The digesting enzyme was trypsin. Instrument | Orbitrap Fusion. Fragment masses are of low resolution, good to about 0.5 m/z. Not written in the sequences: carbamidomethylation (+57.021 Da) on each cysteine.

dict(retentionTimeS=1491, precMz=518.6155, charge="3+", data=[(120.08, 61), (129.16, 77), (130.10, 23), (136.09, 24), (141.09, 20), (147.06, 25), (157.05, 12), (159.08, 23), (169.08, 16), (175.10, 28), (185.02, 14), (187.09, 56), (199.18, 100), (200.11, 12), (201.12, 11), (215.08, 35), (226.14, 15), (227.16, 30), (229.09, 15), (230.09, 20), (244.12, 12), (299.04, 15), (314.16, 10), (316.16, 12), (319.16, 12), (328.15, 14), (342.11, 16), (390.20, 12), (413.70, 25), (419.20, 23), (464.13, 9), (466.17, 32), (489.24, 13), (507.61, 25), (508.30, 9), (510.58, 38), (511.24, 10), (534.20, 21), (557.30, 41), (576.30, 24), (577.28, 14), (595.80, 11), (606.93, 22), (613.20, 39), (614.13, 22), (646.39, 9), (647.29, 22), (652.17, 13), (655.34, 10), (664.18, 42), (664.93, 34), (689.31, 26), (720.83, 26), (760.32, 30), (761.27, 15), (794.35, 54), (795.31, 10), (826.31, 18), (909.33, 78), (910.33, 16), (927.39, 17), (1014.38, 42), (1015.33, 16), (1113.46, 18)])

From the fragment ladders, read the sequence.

The neutral mass is 1552.825 Da for the 3+ precursor at m/z 518.6155.

Reading from the C-terminal end, the y series starts at water plus a proton (19.018):
y1 147.06: +128.04 = K/Q
y3 390.20: +243.14 = a gap consistent with D + K/Q, or E + N, or G + W, or R + S
y(n) 576.30: +186.10 = a gap consistent with W, or A + D, or E + G, or S + V
y(n) 689.31: +113.01 = L/I
y(n) 826.31: +137.00 = H
y(n) 927.39: +101.08 = T
y(n) 1014.38: +86.99 = S
y(n) 1113.46: +99.08 = V
How far from the last y ion to MH+? 440.37 = a stretch of undetermined residues

The b ladder begins at 1.007 (a proton) and is read from the N-terminus:
b2 227.16: +226.15 = a gap consistent with E + P, or L/I + L/I
b3 342.11: +114.95 = D

The complement of y 1113.46 lies 99.27 from b 342.11: V

That gives {226.15}DVVSTHL{186.10}{243.14}(K/Q); these steps do not settle the rest. L stands for leucine or isoleucine, which have the same mass.

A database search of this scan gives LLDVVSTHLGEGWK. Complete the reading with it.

226.15 Da is LL, whose residues add up to 226.168.
186.10 Da is GE, whose residues add up to 186.064.
243.14 Da is GW, whose residues add up to 243.101.
Calculated mass 1552.825 Da; observed 1552.825 Da.

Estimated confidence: 99%
Peaks accounted for: a2 (199.18), y9 (1014.38), y12++ (664.18), y10++ (557.30), b2 (227.16), y13++ (720.83), y6 (689.31), y9++ (507.61), y1 (147.06), y7++ (413.70), y5 (576.30), Imm-W (159.08), y11++ (606.93), y7 (826.31), y10 (1113.46), y8 (927.39), y9 isotope (1015.33), b3 (342.11), y3 (390.20), y2-NH3 (316.16), a3 (314.16), y8++ (464.13)